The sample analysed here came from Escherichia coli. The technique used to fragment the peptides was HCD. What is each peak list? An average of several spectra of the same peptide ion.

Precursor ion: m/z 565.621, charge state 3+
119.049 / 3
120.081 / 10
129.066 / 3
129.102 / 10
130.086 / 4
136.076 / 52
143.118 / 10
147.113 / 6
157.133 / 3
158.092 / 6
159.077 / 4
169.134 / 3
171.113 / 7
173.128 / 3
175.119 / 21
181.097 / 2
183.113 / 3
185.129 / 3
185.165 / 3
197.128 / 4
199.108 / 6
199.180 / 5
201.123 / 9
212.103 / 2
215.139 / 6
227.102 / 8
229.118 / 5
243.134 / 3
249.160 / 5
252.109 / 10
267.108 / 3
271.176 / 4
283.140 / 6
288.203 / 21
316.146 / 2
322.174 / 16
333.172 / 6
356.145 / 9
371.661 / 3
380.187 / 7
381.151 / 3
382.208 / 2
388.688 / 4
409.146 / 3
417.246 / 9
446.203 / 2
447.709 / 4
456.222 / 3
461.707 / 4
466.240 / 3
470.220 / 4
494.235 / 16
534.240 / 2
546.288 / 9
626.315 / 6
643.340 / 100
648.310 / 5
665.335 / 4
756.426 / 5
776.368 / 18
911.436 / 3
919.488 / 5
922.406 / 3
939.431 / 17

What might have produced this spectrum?
LEHNPGQYIPEELR
Confidence in the match: almost certain
Competing matches: nothing close

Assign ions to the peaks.
643.340 (y5); 136.076 (Imm-Y); 288.203 (y2); 175.119 (y1); 776.368 (b7); 939.431 (b8); 322.174 (y5(2+)); 494.235 (b4); 252.109 (int HN); 417.246 (y3); 356.145 (int PEE); 546.288 (y4); 227.102 (int PE); 283.140 (int PGQ); 158.092 (y1-NH3); 199.108 (int PE-CO); 626.315 (y5-NH3); 215.139 (a2); 919.488 (y7); 756.426 (y6); 648.310 (b6); 388.688 (b7(2+)); 271.176 (y2-NH3); 461.707 (b8-NH3(2+)); 470.220 (b8(2+)); 911.436 (a8); 381.151 (int EHN); 243.134 (b2); 466.240 (a4); 267.108 (int EH); 922.406 (b8-NH3); 316.146 (b6-NH3(2+)); 446.203 (int PGQY); 212.103 (int NP)

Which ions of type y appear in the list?
y1, y2, y3, y4, y5, y6 and y7.

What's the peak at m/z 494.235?
That peak, m/z 494.235, is b4: the first 4 residues (LEHN), charge 1+.

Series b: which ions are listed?
b2, b4, b6, b7 and b8.

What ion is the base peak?
At m/z 643.340 the ion is y5, which denotes the last 5 residues (PEELR), charge 1+.